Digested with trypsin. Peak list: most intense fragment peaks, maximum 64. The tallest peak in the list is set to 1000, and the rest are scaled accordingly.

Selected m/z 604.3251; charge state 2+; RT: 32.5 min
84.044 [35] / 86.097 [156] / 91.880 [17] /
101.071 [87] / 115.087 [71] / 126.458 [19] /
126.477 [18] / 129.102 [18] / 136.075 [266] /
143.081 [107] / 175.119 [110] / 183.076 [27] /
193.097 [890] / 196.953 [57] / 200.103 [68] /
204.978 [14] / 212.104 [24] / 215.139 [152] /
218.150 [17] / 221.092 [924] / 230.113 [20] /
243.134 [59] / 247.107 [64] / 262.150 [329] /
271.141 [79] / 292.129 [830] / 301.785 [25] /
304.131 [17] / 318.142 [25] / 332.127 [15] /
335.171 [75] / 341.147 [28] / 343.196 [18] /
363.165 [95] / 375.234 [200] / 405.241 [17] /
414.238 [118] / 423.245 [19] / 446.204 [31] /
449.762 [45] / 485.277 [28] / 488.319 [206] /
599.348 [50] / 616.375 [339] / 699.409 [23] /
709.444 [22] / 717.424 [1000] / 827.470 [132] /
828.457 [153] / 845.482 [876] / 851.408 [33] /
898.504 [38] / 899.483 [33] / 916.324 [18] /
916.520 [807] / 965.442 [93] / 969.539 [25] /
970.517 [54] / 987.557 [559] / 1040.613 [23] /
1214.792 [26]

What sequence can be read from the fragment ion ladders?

Precursor m/z 604.3251 at 2+ works out to 1206.636 Da neutral mass.

y series, C-terminal residue first, counted from water plus a proton (19.018):
y1 175.119: +156.101 = R
y2 262.150: +87.031 = S
y3 375.234: +113.084 = L/I
y4 488.319: +113.085 = L/I
y5 616.375: +128.056 = Q
y6 717.424: +101.049 = T
y7 845.482: +128.058 = Q
y8 916.520: +71.038 = A
y9 987.557: +71.037 = A
End of the y ladder to MH+: 220.09 = a gap (could be G + Y, in either order)

Here is the b series, read from the N-terminus and starting from a proton (1.007):
b2 221.092: +220.085 = a gap (could be G + Y, in either order)
b3 292.129: +71.037 = A
b4 363.165: +71.036 = A

Partial sequence: [220.085 Da]AAQTQLLSR. Leu and Ile weigh the same, so both are written L.

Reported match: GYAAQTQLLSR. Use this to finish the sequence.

GY weighs 220.085, for the gap of 220.085.
Whole peptide: calculated 1206.636 Da, measured 1206.636.

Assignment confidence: 99%
Matched peaks: 84.04 [imm. Q-NH3] | 86.10 [imm. L/I] | 101.07 [imm. Q] | 115.09 [int AA-CO] | 136.08 [imm. Y] | 143.08 [int AA] | 175.12 [y1] | 193.10 [a2] | 200.10 [int AQ] | 212.10 [int QT-H2O] | 221.09 [b2] | 230.11 [int QT] | 262.15 [y2] | 271.14 [int AAQ] | 292.13 [b3] | 335.17 [a4] | 343.20 [int TQL] | 363.17 [b4] | 375.23 [y3] | 414.24 [y7-H2O(2+)] | 423.25 [y7(2+)] | 449.76 [y8-H2O(2+)] | 485.28 [y9-H2O(2+)] | 488.32 [y4] | 599.35 [y5-NH3] | 616.38 [y5] | 699.41 [y6-H2O] | 717.42 [y6] | 827.47 [y7-H2O] | 828.46 [y7-NH3] | 845.48 [y7] | 898.50 [y8-H2O] | 916.52 [y8] | 969.54 [y9-H2O] | 987.56 [y9]